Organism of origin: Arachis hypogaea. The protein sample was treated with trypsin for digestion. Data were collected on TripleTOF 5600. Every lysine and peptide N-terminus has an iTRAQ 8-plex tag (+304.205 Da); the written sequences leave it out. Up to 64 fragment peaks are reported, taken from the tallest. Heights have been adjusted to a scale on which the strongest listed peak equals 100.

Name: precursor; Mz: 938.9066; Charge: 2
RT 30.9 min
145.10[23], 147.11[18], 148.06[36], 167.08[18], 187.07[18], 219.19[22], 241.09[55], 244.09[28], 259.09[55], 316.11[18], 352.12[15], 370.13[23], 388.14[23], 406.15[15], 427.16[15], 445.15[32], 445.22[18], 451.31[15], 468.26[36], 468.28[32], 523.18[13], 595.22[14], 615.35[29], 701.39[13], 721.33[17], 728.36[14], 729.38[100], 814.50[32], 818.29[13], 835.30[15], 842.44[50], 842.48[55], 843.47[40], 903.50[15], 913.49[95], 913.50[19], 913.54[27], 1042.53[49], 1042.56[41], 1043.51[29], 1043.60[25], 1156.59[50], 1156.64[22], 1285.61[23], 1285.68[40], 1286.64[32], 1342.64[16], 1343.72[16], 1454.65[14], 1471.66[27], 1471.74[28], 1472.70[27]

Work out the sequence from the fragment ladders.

The precursor appears at m/z 938.9066 with charge 2+; its neutral mass is 1875.799 Da.

y fragments, read from the C-terminus, starting with one water and one proton (19.018):
y1 148.06: +129.04 = E
y3 406.15: +258.09 = tentatively E + E
y ion 835.30: +429.15 = a gap of unknown composition
Step from the last y ion to MH+: 1041.51 = a gap of unknown composition

The b-ion series, read from the N-terminus, with a start of 1.007 (one proton):
b1 468.28: +467.27 = Y with the terminal +304.21
b2 615.35: +147.07 = F
b3 729.38: +114.03 = N
b4 842.48: +113.10 = L/I
b5 913.50: +71.02 = A
b7 1156.59: +243.09 = a gap, perhaps D + Q, or E + N, or G + W
b8 1285.61: +129.02 = E
b9 1342.64: +57.03 = G

b 913.50 plus y 835.30 differs from the neutral mass plus two protons by 129.01 = E
b 1156.59 plus y 835.30 differs from the neutral mass plus two protons by 114.08 = N
b 1342.64 plus y 406.15 differs from the neutral mass plus two protons by 129.02 = E

From these steps alone: YFNLAENEGE{258.09}E. L is written for L/I.

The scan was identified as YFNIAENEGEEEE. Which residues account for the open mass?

258.09: EE, 258.085 by calculation
Peptide mass: 1875.832 Da (calculated).

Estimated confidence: 99%
Annotation:
148.06 → y1
259.09 → y2-H2O
388.14 → y3-H2O
406.15 → y3
468.28 → b1
615.35 → b2
701.39 → a3
729.38 → b3
835.30 → y7
842.48 → b4
913.50 → b5
1042.56 → b6
1156.59 → b7
1285.61 → b8
1342.64 → b9
1454.65 → b10-NH3